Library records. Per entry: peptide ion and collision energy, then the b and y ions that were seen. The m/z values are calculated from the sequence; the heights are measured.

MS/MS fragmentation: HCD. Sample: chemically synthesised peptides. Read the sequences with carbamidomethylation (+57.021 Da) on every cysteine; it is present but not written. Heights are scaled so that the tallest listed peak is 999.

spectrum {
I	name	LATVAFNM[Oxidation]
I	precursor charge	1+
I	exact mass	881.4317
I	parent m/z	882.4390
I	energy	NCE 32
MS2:
498.202:200(y4) 456.282:150(b5) 427.165:430(y3)
385.245:130(b4) 286.176:310(b3) 280.096:999(y2)
185.128:90(b2) 166.053:260(y1)
}

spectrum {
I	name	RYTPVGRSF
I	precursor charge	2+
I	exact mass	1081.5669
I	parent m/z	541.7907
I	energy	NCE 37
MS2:
926.473:666(y8) 763.410:589(y7) 674.362:538(b6)
662.362:999(y6) 617.341:794(b5) 565.309:128(y5)
518.272:51(b4) 466.241:179(y4) 459.251:359(b8++)
421.219:692(b3) 415.735:819(b7++) 409.219:51(y3)
331.685:154(y6++) 320.172:154(b2) 259.640:51(b4++)
253.118:743(y2) 166.086:589(y1)
}

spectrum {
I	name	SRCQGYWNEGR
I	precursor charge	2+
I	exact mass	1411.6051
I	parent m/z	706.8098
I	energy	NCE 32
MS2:
1238.501:166(b10) 1181.479:500(b9) 1169.479:500(y9)
1052.437:166(b8) 1009.449:333(y8) 938.394:166(b7)
881.390:500(y7) 752.314:333(b6) 661.305:500(y5)
475.226:166(y4) 244.140:166(b2) 232.140:999(y2)
175.119:333(y1)
}